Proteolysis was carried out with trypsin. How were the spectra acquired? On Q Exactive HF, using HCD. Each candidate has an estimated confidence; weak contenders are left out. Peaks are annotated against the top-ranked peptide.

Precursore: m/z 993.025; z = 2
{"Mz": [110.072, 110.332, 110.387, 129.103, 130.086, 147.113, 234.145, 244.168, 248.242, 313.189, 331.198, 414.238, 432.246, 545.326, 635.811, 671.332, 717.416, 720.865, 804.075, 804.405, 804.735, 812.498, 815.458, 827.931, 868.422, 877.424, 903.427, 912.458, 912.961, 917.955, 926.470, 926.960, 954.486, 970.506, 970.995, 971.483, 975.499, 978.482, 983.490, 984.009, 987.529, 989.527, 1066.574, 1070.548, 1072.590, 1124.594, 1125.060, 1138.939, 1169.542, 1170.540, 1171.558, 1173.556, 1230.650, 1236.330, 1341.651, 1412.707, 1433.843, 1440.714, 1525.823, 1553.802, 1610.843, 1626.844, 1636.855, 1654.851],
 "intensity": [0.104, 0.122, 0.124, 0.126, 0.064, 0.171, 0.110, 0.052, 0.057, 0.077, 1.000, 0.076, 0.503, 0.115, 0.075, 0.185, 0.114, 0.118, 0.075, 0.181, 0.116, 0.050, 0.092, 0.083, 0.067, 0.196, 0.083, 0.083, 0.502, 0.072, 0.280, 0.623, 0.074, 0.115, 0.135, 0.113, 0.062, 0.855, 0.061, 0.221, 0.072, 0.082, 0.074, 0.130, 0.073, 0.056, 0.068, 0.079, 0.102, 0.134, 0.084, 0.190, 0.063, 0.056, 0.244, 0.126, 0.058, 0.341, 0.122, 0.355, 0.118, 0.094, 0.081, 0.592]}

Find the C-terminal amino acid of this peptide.
K = lysine.

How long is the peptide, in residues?
19 residues.

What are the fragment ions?
147.113 y1, 234.145 y2, 331.198 y3, 432.246 y4, 545.326 y5, 812.498 y8, 1070.548 b10, 1173.556 b11, 635.811 b12²⁺, 1341.651 b13, 671.332 b13²⁺, 1440.714 b14, 720.865 b14²⁺, 1553.802 b15, 1654.851 b16, 827.931 b16²⁺, 130.086 y1-NH3, 313.189 y3-H2O, 414.238 y4-H2O, 1636.855 b16-H2O, 129.103 a2, 984.009 parent-H2O²⁺

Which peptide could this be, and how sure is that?
- GVTEILRDGECPAVITPSK: almost certain, 99%

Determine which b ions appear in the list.
b10, b11, b12, b13, b14, b15 and b16.

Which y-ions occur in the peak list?
y1, y2, y3, y4, y5 and y8.

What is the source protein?
Choline transporter-like protein 2 (Slc44a2, Q8BY89), residues 148 to 166.